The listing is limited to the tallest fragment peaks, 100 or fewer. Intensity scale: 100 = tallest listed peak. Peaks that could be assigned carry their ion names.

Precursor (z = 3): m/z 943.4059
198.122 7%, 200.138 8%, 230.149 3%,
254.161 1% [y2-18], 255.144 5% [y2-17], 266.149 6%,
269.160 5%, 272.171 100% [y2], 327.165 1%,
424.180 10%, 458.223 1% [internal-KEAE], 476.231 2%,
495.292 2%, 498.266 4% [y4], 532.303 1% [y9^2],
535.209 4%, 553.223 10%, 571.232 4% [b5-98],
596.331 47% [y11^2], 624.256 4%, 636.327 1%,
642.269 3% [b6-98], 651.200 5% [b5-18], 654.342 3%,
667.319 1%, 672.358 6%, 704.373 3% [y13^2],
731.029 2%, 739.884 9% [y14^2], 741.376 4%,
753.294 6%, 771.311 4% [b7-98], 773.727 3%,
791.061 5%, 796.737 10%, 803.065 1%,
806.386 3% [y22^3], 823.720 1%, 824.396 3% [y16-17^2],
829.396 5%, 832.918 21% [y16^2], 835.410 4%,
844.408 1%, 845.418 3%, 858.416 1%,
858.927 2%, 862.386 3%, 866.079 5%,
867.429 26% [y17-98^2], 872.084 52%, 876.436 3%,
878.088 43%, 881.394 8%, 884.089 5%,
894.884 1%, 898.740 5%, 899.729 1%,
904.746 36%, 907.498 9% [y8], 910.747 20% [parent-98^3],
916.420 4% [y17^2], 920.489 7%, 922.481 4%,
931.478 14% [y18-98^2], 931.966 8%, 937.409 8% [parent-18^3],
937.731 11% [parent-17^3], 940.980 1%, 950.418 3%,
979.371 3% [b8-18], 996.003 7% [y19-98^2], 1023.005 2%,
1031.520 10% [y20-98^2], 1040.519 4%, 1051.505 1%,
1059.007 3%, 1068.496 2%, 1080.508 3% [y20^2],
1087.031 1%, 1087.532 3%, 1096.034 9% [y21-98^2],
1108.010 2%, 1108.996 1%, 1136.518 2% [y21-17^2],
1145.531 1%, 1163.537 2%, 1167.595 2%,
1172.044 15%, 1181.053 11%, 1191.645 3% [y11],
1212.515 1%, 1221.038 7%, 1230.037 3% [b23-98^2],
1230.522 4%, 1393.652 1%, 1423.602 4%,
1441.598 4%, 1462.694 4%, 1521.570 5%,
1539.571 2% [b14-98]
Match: EDS(ph)KEAEKS(ph)GEATDGARPQALPEPR, probability 99%
Modifications: phosphorylation on S3 and phosphorylation on S9

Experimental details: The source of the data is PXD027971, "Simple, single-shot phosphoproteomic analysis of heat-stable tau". The study's record names Macaca mulatta and Rattus norvegicus. The sample: material: dorsolateral prefrontal cortex; time: 25.3 years of age; age group: aged; extract: heat-stable fraction, TiO2 phosphopeptide enrichment. Digestion protease: trypsin. Instrument for these spectra: Q Exactive.